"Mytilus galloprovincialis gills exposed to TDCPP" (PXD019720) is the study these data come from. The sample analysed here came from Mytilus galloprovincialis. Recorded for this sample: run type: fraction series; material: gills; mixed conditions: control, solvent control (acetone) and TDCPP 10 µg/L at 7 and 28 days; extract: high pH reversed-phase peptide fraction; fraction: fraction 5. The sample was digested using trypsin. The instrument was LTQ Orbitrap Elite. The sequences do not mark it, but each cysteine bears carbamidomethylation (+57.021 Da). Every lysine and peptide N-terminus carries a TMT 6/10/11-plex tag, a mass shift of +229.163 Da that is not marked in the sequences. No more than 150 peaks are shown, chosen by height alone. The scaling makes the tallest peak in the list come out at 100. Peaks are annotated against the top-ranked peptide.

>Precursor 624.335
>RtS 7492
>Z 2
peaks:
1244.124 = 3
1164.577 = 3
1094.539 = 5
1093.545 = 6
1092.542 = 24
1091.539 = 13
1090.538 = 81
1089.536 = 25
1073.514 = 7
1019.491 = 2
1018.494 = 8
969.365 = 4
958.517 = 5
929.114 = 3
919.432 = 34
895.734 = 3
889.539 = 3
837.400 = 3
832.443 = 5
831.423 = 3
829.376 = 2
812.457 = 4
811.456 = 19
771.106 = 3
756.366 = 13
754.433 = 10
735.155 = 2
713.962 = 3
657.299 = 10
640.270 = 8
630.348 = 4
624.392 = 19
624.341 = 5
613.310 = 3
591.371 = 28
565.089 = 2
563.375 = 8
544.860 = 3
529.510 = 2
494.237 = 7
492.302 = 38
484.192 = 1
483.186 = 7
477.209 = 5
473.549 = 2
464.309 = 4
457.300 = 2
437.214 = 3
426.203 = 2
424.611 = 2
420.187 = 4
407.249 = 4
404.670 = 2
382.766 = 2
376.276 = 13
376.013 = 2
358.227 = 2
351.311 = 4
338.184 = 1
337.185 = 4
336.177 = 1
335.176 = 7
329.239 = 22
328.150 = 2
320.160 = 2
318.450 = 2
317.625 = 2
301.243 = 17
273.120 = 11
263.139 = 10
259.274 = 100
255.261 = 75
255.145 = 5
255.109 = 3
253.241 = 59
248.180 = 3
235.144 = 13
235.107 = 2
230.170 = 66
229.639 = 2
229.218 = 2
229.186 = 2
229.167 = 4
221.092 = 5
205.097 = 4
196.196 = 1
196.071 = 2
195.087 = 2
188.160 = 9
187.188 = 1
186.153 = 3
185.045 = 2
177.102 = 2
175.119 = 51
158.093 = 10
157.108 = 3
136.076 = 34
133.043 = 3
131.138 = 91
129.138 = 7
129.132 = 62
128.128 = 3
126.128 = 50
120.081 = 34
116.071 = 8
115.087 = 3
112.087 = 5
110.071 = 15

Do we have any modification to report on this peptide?
Nope.

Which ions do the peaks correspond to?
[(112.087, "Imm-R-NH3"), (120.081, "Imm-F"), (126.128, "tag reporter"), (128.128, "tag reporter"), (129.132, "tag reporter"), (129.138, "tag reporter"), (131.138, "tag reporter"), (136.076, "Imm-Y"), (157.108, "y_1-H2O"), (158.093, "y_1-NH3"), (175.119, "y_1"), (230.170, "intact tag"), (273.120, "y_2-NH3"), (301.243, "a_1"), (320.160, "int(VYG)"), (329.239, "b_1"), (420.187, "y_3-NH3"), (426.203, "int(YVY)"), (437.214, "y_3"), (464.309, "a_2"), (477.209, "y_4-NH3"), (483.186, "int(YGFD)"), (484.192, "int(YGFD) iso1"), (492.302, "b_2"), (494.237, "y_4"), (563.375, "a_3"), (591.371, "b_3"), (640.270, "y_5-NH3"), (657.299, "y_5"), (754.433, "b_4"), (756.366, "y_6"), (811.456, "b_5"), (812.457, "b_5 iso1"), (919.432, "y_7"), (958.517, "b_6")]

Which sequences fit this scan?
VYVYGFDR
Certainty: high
Other contenders: none found

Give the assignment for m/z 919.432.
m/z 919.432 corresponds to y_7, i.e. the last 7 residues (YVYGFDR), charge 1+.

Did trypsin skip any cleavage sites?
It has none.

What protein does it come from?
Integrin alpha 9 (MGAL_10B013679, A0A8B6HJY6), residues 351 to 358.

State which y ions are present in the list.
y1, y3, y4, y5, y6 and y7.